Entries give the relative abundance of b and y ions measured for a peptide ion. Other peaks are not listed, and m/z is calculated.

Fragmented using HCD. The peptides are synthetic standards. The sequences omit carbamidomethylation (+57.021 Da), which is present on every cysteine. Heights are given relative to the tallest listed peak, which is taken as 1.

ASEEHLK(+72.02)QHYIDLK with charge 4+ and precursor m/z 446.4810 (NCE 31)
147.1128 <0.44> <y1>,
159.0764 <0.12> <b2>,
244.6576 <0.01> <y4++>,
260.1969 <1.00> <y2>,
277.6139 <0.01> <b5++>,
288.1190 <0.01> <b3>,
326.1892 <0.03> <y5++>,
375.2238 <0.04> <y3>,
394.7187 <0.04> <y6++>,
417.1616 <0.01> <b4>,
456.2541 <0.04> <y10+++>,
458.7480 <0.01> <y7++>,
488.3079 <0.06> <y4>,
499.2683 <0.02> <y11+++>,
542.2825 <0.02> <y12+++>,
546.2704 <0.02> <b13+++>,
554.2205 <0.01> <b5>,
558.8060 <0.06> <y8++>,
566.7727 <0.01> <b9++>,
571.2932 <0.32> <y13+++>,
615.3481 <0.06> <y9++>,
648.3044 <0.01> <b10++>,
651.3712 <0.07> <y5>,
667.3046 <0.01> <b6>,
683.8775 <0.20> <y10++>,
704.8464 <0.01> <b11++>,
748.3988 <0.03> <y11++>,
762.3599 <0.02> <b12++>,
788.4301 <0.04> <y6>,
812.9201 <0.01> <y12++>,
818.9019 <0.01> <b13++>,
867.4207 <0.01> <b7>,
916.4887 <0.01> <y7>,
995.4792 <0.01> <b8>,
1116.6047 <0.02> <y8>,
1229.6888 <0.01> <y9>

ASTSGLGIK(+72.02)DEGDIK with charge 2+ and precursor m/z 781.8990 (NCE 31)
147.1128 <0.33> <y1>,
159.0764 <0.14> <b2>,
260.1969 <0.12> <y2>,
438.7191 <0.02> <y7++>,
561.2878 <0.13> <y5>,
574.2831 <0.10> <b7>,
580.3139 <0.07> <y10++>,
652.3043 <1.00> <b13++>,
652.3406 <0.06> <y12++>,
676.3148 <0.16> <y6>,
708.8463 <0.10> <b14++>,
876.4309 <0.26> <y7>,
989.5150 <0.10> <y8>,
1002.5102 <0.13> <b10>,
1046.5364 <0.36> <y9>,
1159.6205 <0.05> <y10>,
1216.6420 <0.23> <y11>,
1303.6740 <0.08> <y12>

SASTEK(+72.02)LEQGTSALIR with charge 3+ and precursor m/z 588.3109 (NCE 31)
159.0764 <0.19> <b2>,
175.1190 <1.00> <y1>,
280.1818 <0.02> <y5++>,
288.2030 <0.54> <y2>,
330.7056 <0.02> <y6++>,
472.3242 <0.06> <y4>,
476.1987 <0.04> <b5>,
544.3090 <0.02> <y10++>,
559.3562 <0.06> <y5>,
646.3043 <0.11> <b12++>,
660.4039 <0.03> <y6>,
676.3148 <0.11> <b6>,
708.8883 <0.01> <y12++>,
717.4254 <0.16> <y7>,
759.4121 <0.04> <y13++>,
789.3989 <0.01> <b7>,
845.4839 <0.11> <y8>,
974.5266 <0.03> <y9>,
1046.5000 <0.01> <b9>,
1087.6106 <0.01> <y10>,
1287.7267 <0.01> <y11>

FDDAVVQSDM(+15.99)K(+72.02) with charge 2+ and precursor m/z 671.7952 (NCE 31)
263.1026 <0.43> <b2>,
378.1296 <1.00> <b3>,
398.1813 <0.11> <y6++>,
449.1667 <0.69> <b4>,
481.1963 <0.18> <y3>,
540.7475 <0.02> <y9++>,
548.2351 <0.15> <b5>,
568.2283 <0.43> <y4>,
598.2610 <0.05> <y10++>,
696.2869 <0.36> <y5>,
795.3553 <0.81> <y6>,
894.4237 <0.48> <y7>,
977.4211 <0.04> <b9>,
1080.4878 <0.20> <y9>,
1195.5148 <0.04> <y10>

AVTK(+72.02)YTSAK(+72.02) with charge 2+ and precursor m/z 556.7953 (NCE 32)
171.1128 <0.20> <b2>,
219.1339 <1.00> <y1>,
272.1605 <0.07> <b3>,
290.1711 <0.39> <y2>,
377.2031 <0.13> <y3>,
421.2187 <0.01> <y6++>,
447.7320 <0.01> <b8++>,
472.2766 <0.07> <b4>,
478.2508 <0.08> <y4>,
635.3399 <0.06> <b5>,
641.3141 <0.03> <y5>,
736.3876 <0.04> <b6>,
823.4196 <0.01> <b7>,
841.4302 <0.01> <y6>,
894.4567 <0.03> <b8>,
942.4778 <0.01> <y7>,
1041.5463 <0.01> <y8>

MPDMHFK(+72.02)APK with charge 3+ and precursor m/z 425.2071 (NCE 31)
147.1128 <0.62> <y1>,
158.1050 <0.07> <y3++>,
244.1656 <0.68> <y2>,
315.2027 <0.16> <y3>,
331.6972 <0.04> <y5++>,
344.1275 <0.14> <b3>,
400.2267 <0.29> <y6++>,
465.7469 <0.41> <y7++>,
475.1679 <0.02> <b4>,
515.3188 <0.19> <y4>,
515.7279 <0.01> <b8++>,
523.2604 <0.37> <y8++>,
571.7868 <1.00> <y9++>,
612.2269 <0.02> <b5>,
662.3872 <0.51> <y5>,
799.4461 <0.18> <y6>,
930.4866 <0.07> <y7>,
959.4114 <0.01> <b7>,
1045.5135 <0.11> <y8>

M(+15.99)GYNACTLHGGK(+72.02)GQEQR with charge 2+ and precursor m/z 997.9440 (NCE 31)
175.1190 <1.00> <y1>,
205.0641 <0.18> <b2>,
303.1775 <0.17> <y2>,
553.2075 <0.19> <b5>,
560.2787 <0.19> <y4>,
817.4163 <0.23> <y6>,
874.4377 <0.40> <y7>,
931.4592 <0.11> <y8>,
1068.5181 <0.63> <y9>,
1181.6022 <0.14> <y10>,
1282.6498 <0.09> <y11>

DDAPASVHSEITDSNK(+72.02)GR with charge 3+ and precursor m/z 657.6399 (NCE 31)
175.1190 <0.26> <y1>,
231.0612 <1.00> <b2>,
232.1404 <0.08> <y2>,
302.0983 <0.18> <b3>,
432.2565 <0.08> <y3>,
470.1881 <0.08> <b5>,
546.2994 <0.06> <y4>,
633.3315 <0.38> <y5>,
748.3584 <0.30> <y6>,
751.3657 <0.05> <y13++>,
770.3315 <0.05> <b15++>,
786.8843 <0.15> <y14++>,
793.3475 <0.04> <b8>,
835.4106 <0.51> <y15++>,
849.4061 <0.19> <y7>,
870.9292 <0.02> <y16++>,
880.3795 <0.28> <b9>,
962.4902 <0.04> <y8>,
1091.5327 <0.07> <y9>,
1122.5062 <0.05> <b11>,
1178.5648 <0.36> <y10>,
1315.6237 <0.05> <y11>

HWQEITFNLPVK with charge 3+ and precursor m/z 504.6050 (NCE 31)
147.1128 <0.57> <y1>,
226.6057 <0.04> <b3++>,
246.1812 <0.08> <y2>,
291.1270 <0.16> <b4++>,
324.1455 <0.49> <b2>,
343.2340 <0.99> <y3>,
359.2183 <0.03> <y6++>,
398.1928 <0.20> <b6++>,
409.7422 <0.06> <y7++>,
452.2041 <0.41> <b3>,
456.3181 <0.19> <y4>,
570.3610 <0.37> <y5>,
581.2466 <1.00> <b4>,
694.3307 <0.17> <b5>,
717.4294 <0.46> <y6>,
795.3784 <0.06> <b6>,
818.4771 <0.84> <y7>,
931.5612 <0.04> <y8>,
1056.4897 <0.01> <b8>,
1169.5739 <0.02> <b9>

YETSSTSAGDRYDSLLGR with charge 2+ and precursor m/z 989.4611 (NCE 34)
175.1190 <0.82> <y1>,
232.1404 <0.17> <y2>,
293.1132 <0.31> <b2>,
345.2245 <0.10> <y3>,
394.1609 <0.10> <b3>,
545.3406 <1.00> <y5>,
660.3675 <0.07> <y6>,
717.2944 <0.05> <b13++>,
749.3682 <0.07> <y14++>,
823.4308 <0.15> <y7>,
843.4081 <0.25> <y16++>,
979.5320 <0.14> <y8>,
1433.5815 <0.53> <b13>